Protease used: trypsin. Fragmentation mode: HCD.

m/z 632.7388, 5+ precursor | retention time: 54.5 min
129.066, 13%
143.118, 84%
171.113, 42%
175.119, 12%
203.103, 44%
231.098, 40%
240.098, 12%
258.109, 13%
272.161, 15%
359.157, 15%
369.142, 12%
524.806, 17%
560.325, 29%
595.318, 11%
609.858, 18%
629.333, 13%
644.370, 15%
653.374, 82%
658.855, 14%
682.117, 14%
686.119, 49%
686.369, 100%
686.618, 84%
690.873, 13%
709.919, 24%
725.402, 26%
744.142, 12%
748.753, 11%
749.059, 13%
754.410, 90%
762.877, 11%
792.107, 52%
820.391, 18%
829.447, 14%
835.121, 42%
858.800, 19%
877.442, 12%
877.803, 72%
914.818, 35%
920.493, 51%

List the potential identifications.
AVTEQGAELSNEERNLLSVAYKNVVGGRR, secure, 99%

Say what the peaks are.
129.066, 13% [internal GA]
143.118, 84% [a2]
171.113, 42% [b2]
175.119, 12% [y1]
203.103, 44% [internal TE-CO]
231.098, 40% [internal TE]
240.098, 12% [internal EQ-H2O]
258.109, 13% [internal EQ]
272.161, 15% [b3]
359.157, 15% [internal TEQ]
369.142, 12% [n/a]
524.806, 17% [y9(2+)]
560.325, 29% [y10(2+)]
595.318, 11% [n/a]
609.858, 18% [y11(2+)]
629.333, 13% [parent-NH3(5+)]
644.370, 15% [y17(3+)]
653.374, 82% [y12(2+)]
658.855, 14% [n/a]
682.117, 14% [n/a]
686.119, 49% [n/a]
686.369, 100% [n/a]
686.618, 84% [n/a]
690.873, 13% [n/a]
709.919, 24% [y13(2+)]
725.402, 26% [y19(3+)]
744.142, 12% [n/a]
748.753, 11% [n/a]
749.059, 13% [n/a]
754.410, 90% [y20(3+)]
762.877, 11% [n/a]
792.107, 52% [y21(3+)]
820.391, 18% [n/a]
829.447, 14% [n/a]
835.121, 42% [y22(3+)]
858.800, 19% [y23(3+)]
877.442, 12% [n/a]
877.803, 72% [y24(3+)]
914.818, 35% [n/a]
920.493, 51% [y25(3+)]

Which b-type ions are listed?
b2 and b3.

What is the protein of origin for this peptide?
14-3-3 protein theta (YWHAQ, P27348), residues 28 to 56.

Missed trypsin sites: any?
3, on the C-terminal side of R14, K22 and R28.

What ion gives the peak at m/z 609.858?
It is y11(2+) at m/z 609.858: the last 11 residues (VAYKNVVGGRR), charge 2+.